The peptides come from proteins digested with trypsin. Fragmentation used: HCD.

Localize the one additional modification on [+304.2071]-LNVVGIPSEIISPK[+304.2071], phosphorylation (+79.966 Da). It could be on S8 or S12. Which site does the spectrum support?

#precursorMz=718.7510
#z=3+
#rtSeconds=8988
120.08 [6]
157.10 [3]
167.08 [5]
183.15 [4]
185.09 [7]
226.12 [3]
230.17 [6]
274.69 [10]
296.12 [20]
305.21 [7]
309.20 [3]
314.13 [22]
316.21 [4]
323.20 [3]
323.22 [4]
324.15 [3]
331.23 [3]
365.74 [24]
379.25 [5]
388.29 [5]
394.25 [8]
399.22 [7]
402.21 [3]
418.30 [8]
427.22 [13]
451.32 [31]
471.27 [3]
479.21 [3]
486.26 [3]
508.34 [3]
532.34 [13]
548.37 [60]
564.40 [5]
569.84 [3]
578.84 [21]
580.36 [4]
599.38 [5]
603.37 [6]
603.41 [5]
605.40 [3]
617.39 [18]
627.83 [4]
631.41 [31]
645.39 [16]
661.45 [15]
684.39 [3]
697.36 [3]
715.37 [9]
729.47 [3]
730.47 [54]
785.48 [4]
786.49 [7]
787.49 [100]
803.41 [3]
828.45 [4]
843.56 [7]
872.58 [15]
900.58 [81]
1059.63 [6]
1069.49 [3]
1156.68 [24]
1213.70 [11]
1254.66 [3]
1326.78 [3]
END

y3 at 715.37, y4 at 828.45 and b9 at 1213.70: consistent with S12, not with S8. It is on S12, making the peptide [+304.2071]-LNVVGIPSEIIS[+79.9663]PK[+304.2071].

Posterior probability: 99%
What each peak is: int. VG at 157.10, int. PS-H2O at 167.08, int. PS at 185.09, y2 2+ at 274.69, int. PSE-H2O at 296.12, intact tag at 305.21, y3-H3PO4 2+ at 309.20, int. PSE at 314.13, y4-H3PO4 2+ at 365.74, b1 at 418.30, int. IPSE at 427.22, y1 at 451.32, y5 2+ at 471.27, b2 at 532.34, y2 at 548.37, y8-H3PO4 2+ at 578.84, a3 at 603.41, y3-H3PO4 at 617.39, y8 2+ at 627.83, b3 at 631.41, y3-H2O at 697.36, y3 at 715.37, b4 at 730.47, b5 at 787.49, y4 at 828.45, y5-H3PO4 at 843.56, a6 at 872.58, b6 at 900.58, y7-H3PO4 at 1059.63, y8-H3PO4 at 1156.68, b9 at 1213.70, y8 at 1254.66, b10 at 1326.78